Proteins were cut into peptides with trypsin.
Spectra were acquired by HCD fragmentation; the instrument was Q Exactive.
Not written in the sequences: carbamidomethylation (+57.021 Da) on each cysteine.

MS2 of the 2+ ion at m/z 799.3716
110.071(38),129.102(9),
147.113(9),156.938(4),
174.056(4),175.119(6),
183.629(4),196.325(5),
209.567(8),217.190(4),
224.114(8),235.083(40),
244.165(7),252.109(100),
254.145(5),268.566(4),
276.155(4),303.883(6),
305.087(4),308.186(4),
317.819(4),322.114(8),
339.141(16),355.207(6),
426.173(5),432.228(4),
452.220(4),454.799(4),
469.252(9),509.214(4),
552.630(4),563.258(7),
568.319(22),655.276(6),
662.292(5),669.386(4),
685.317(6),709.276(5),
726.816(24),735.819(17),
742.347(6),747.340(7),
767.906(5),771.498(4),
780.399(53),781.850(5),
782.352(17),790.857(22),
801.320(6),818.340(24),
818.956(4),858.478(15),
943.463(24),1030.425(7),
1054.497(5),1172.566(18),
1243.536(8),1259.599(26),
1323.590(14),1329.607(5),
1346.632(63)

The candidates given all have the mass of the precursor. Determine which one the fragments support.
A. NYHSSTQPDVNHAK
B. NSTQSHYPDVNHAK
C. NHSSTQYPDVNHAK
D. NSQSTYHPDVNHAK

C.

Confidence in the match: 0.99
Ions assigned:
110.071: imm. H
129.102: y1-18
147.113: y1
224.114: a2
235.083: b2-17
252.109: b2
322.114: b3-17
339.141: b3
355.207: y3
426.173: b4
452.220: y4-17
469.252: y4
509.214: b5-18
563.258: int. PDVNH
568.319: y5
655.276: b6
742.347: y13^2
780.399: y7
790.857: p-17^2
801.320: b7-17
818.340: b7
943.463: y8
1030.425: b9
1054.497: y9-17
1172.566: y10
1243.536: b11
1259.599: y11
1329.607: y12-17
1346.632: y12